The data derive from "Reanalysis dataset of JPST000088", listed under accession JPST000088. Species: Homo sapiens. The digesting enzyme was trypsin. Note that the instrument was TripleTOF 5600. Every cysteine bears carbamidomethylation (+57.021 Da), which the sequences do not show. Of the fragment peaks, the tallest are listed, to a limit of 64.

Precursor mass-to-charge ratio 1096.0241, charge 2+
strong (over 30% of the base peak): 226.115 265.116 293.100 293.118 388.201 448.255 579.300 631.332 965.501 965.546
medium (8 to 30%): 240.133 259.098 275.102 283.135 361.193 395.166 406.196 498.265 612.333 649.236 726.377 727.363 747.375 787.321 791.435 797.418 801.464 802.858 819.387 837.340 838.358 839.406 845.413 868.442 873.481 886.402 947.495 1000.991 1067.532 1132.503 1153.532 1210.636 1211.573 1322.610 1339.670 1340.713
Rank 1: EYIIEGFENMPAAFMGMLK
Probability: 90%
Mods: none
Elemental formula: C100H151N21O28S3
Monoisotopic mass: 2190.0200 Da
Precursor mass error: +6.2 ppm
Share of listed intensity explained: 41%
Backbone bonds with an ion: 8 of 18
Protein: Prostaglandin reductase 1 (PTGR1, Q14914)
Residues: 300-318
Protein's organism: Homo sapiens
Neutral mass: 2190.034 Da
Peak labels: y9 (965.501); a2 (265.116); b2 (293.118); y5 (579.300); y4 (448.255); b2-18 (275.102); y7 (797.418); b3 (406.196); y6 (726.377); y12-17 (1322.610); y8 (868.442)